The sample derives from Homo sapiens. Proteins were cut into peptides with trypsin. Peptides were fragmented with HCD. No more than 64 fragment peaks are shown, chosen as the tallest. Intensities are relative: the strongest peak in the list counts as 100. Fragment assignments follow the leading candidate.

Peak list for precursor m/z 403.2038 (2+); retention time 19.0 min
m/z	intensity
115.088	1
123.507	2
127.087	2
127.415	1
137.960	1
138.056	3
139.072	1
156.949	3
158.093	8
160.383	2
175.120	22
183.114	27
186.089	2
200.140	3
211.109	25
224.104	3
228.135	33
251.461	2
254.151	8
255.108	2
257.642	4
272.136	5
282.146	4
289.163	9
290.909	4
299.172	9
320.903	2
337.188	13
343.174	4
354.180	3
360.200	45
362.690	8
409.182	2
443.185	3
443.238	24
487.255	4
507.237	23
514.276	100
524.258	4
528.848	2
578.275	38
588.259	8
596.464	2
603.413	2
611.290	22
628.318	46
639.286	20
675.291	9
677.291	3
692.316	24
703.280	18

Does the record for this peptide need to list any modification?
Yes. What should be reported: oxidation on M4.

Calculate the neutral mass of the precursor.
From (m/z − 1.00728) × 2 we get 804.393 Da.

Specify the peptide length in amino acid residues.
Length: 7 residues.

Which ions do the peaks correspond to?
158.09 (y1-NH3); 175.12 (y1); 186.09 (internal NA); 200.14 (a2); 211.11 (b2-NH3); 228.14 (b2); 272.14 (y2-NH3); 282.15 (b3-NH3); 289.16 (y2); 299.17 (b3); 343.17 (y3-NH3); 360.20 (y3); 443.24 (y4-CH4SO); 507.24 (y4); 514.28 (y5-CH4SO); 578.28 (y5); 628.32 (y6-CH4SO); 675.29 (y6-NH3); 692.32 (y6)

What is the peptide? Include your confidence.
LNAM[Oxidation]ANR
Chance of being right: 0.99
Runners-up: none in contention